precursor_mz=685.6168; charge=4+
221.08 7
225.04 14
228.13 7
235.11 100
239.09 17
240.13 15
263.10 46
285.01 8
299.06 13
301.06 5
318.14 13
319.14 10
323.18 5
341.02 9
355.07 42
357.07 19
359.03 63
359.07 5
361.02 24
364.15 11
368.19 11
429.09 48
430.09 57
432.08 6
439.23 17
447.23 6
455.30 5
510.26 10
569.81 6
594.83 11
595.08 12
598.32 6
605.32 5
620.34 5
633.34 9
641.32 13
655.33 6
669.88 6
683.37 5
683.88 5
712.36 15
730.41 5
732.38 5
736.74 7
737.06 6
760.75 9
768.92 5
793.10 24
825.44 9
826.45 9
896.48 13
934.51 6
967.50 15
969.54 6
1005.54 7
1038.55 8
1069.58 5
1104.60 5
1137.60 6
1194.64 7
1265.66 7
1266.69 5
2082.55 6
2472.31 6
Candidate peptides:
1. DFTPAAQAAFQKVVAGVAAALAH[Carbamidomethyl]KYH, 0.90
Monoisotopic mass: 2738.4293 Da; Precursor mass error: +3.2 ppm; Bond coverage: 15 of 25; Neutral mass: 2738.438 Da; Stretches of unproven order: D1-F2, P4-A5, A6-A8, A9-V14, Y25-H26
What each peak is: [(228.13, "internal-VAG"), (235.11, "a2"), (240.13, "internal-PAA"), (263.10, "b2"), (319.14, "y2"), (323.18, "y8+++"), (364.15, "b3"), (368.19, "internal-PAAQ"), (439.23, "internal-PAAQA"), (447.23, "y3"), (455.30, "internal-QKVV"), (510.26, "internal-PAAQAA"), (594.83, "y23++++"), (595.08, "y23++++ isotope"), (633.34, "y12++"), (641.32, "y4"), (712.36, "y5"), (736.74, "y21+++"), (825.44, "y6"), (826.45, "y24+++"), (896.48, "y7"), (967.50, "y8"), (969.54, "y18++"), (1005.54, "b21-H2O++"), (1038.55, "y9"), (1104.60, "y21++"), (1137.60, "y10"), (1194.64, "y11"), (1265.66, "y12")]

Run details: Conditions of this sample: genotype: wild type; material: liver. For digestion, trypsin was used. Tandem mass spectra were obtained by HCD.